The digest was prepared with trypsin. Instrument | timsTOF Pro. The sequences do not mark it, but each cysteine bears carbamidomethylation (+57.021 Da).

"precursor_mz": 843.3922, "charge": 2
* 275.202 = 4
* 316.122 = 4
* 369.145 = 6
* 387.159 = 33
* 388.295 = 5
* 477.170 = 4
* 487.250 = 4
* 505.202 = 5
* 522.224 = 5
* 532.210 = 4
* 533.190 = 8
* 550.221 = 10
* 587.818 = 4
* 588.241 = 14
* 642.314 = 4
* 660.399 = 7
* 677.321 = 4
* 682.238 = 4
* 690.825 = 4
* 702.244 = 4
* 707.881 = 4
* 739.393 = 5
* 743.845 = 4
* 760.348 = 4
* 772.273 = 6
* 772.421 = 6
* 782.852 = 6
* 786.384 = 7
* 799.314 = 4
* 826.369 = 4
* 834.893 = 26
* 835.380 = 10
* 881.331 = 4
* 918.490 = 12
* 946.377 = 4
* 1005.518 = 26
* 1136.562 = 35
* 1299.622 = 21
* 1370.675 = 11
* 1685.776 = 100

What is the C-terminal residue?
Lysine, K.

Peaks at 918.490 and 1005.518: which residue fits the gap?
With a residue mass of 87.032, serine (S) matches the gap of 87.028.

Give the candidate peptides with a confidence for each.
NSNAYMSEETGNLKK
Confidence in the match: 0.99
Lower-ranked matches: none close

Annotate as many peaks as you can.
1685.776 → p
1136.562 → y10
387.159 → b4
834.893 → p-NH3 2+
1005.518 → y9
1299.622 → y11
918.490 → y8
1370.675 → y12
550.221 → b5
533.190 → b5-NH3
660.399 → y6
786.384 → y14 2+
369.145 → b4-H2O
772.421 → y7-NH3
388.295 → y3
677.321 → y12-NH3 2+
316.122 → b3
532.210 → b5-H2O

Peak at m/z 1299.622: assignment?
m/z 1299.622 represents y11, namely the last 11 residues (YMSEETGNLKK), charge 1+.

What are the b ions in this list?
b3, b4 and b5.

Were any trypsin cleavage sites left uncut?
Yes, 1; the enzyme did not cut after K14.